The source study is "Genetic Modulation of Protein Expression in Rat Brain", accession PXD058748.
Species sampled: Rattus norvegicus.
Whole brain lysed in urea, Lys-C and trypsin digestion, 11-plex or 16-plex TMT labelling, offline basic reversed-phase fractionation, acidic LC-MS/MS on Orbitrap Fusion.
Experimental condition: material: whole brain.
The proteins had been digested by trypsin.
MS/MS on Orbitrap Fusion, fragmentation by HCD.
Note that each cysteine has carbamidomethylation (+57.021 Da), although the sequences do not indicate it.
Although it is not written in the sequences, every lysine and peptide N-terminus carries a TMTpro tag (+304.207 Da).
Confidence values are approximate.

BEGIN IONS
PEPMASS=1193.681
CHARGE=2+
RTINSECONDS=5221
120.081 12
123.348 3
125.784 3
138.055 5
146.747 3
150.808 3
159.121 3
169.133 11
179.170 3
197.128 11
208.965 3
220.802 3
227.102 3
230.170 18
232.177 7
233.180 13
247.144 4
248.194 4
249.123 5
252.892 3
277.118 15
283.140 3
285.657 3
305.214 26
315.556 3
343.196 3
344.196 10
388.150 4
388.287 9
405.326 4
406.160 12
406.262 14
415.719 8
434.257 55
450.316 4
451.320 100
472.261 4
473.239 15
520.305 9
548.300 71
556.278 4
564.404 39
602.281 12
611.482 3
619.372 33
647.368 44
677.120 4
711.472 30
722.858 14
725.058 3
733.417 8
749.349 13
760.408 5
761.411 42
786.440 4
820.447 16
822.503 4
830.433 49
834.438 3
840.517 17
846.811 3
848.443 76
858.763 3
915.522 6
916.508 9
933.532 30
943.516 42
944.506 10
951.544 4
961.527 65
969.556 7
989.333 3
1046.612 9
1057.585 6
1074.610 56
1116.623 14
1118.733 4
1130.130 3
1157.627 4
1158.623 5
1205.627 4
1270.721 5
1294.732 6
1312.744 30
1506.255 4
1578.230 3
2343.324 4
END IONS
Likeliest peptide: ENVNSLLPVFEEFLK
Confidence: near certain, 99%
Chemical formula: C99[13C]14H178N20[15N]4O31
Matched intensity: 83%
Measured neutral mass: 2385.347 Da
Peaks accounted for:
* 120.08 = imm F
* 169.13 = int(PV-CO)
* 197.13 = int(PV)
* 247.14 = int(VF)
* 249.12 = int(FE-CO)
* 277.12 = int(FE)
* 305.21 = cleaved tag
* 344.20 = int(PVF)
* 388.15 = int(FEE-H2O)
* 406.16 = int(FEE)
* 406.26 = a1
* 434.26 = b1
* 451.32 = y1
* 473.24 = int(PVFE)
* 520.31 = a2
* 548.30 = b2
* 564.40 = y2
* 602.28 = int(PVFEE)
* 619.37 = a3
* 647.37 = b3
* 711.47 = y3
* 733.42 = a4
* 749.35 = int(PVFEEF)
* 761.41 = b4
* 820.45 = a5
* 822.50 = y4-H2O
* 830.43 = b5-H2O
* 840.52 = y4
* 848.44 = b5
* 933.53 = a6
* 943.52 = b6-H2O
* 944.51 = b6-NH3
* 951.54 = y5-H2O
* 961.53 = b6
* 969.56 = y5
* 1046.61 = a7
* 1057.59 = b7-NH3
* 1074.61 = b7
* 1116.62 = y6
* 1270.72 = b9
* 1294.73 = y8-H2O
* 1312.74 = y8